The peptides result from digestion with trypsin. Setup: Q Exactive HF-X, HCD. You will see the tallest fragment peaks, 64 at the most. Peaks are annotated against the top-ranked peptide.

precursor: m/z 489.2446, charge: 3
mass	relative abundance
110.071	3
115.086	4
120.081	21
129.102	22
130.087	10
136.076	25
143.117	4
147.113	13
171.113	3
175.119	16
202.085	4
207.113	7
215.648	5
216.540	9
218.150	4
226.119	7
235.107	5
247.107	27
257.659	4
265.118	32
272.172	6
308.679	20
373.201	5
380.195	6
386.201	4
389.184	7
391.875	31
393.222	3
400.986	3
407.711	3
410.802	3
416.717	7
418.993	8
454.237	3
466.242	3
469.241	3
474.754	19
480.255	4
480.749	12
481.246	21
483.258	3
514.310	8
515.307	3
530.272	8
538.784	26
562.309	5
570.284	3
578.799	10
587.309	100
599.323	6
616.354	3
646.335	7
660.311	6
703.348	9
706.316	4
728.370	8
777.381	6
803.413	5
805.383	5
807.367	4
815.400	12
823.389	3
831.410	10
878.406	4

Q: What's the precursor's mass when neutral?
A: 1464.712 Da, calculated as (m/z − 1.00728) × 3.

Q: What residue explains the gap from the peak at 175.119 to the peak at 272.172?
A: A gap of 97.053 fits proline (P), residue mass 97.053.

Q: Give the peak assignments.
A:
136.08	imm. Y
175.12	y1
257.66	y4²⁺
265.12	a2
272.17	y2
389.18	internal YPQ
391.88	y9³⁺
393.22	y6²⁺
466.24	y7-NH3²⁺
474.75	y7²⁺
514.31	y4
530.27	y8-NH3²⁺
538.78	y8²⁺
578.80	y9-NH3²⁺
587.31	y9²⁺
660.31	internal PQYRD

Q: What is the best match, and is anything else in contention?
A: EYPQYRDNKPR, probability 0.99